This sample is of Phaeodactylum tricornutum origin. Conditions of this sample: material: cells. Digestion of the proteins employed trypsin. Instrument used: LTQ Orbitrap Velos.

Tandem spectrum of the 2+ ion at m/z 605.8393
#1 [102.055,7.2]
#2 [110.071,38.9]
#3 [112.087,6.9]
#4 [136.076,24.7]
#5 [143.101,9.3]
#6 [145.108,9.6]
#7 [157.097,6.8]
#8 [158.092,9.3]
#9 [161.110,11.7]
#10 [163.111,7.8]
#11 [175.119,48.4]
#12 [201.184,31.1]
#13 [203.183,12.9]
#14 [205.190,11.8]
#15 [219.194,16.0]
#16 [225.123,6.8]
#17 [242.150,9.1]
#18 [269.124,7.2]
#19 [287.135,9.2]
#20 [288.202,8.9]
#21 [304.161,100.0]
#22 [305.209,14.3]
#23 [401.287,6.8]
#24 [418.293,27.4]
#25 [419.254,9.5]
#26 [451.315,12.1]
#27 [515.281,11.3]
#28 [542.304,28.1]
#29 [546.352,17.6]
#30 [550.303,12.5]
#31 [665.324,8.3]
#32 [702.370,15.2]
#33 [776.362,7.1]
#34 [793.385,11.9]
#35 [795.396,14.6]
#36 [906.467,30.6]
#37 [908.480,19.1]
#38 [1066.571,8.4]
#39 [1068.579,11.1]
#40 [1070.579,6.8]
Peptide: (itraq8)-IQVFDER (confidence 98%)
Mods: an iTRAQ 8-plex tag on the N-terminus; Share of listed intensity explained: 38%; Cleavages seen: 4 of 6; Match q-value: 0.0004; Protein: C2 domain-containing protein (PTTT1_LOCUS14182, A0A8J9SZX3); Protein's organism: Phaeodactylum tricornutum; Observed mass: 1209.664 Da
Assignments:
102.055 → imm(E)
112.087 → imm(R-NH3)
158.092 → y1-NH3
175.119 → y1
287.135 → y2-NH3
304.161 → y2
418.293 → b1
546.352 → b2
665.324 → y5
776.362 → y6-NH3
793.385 → y6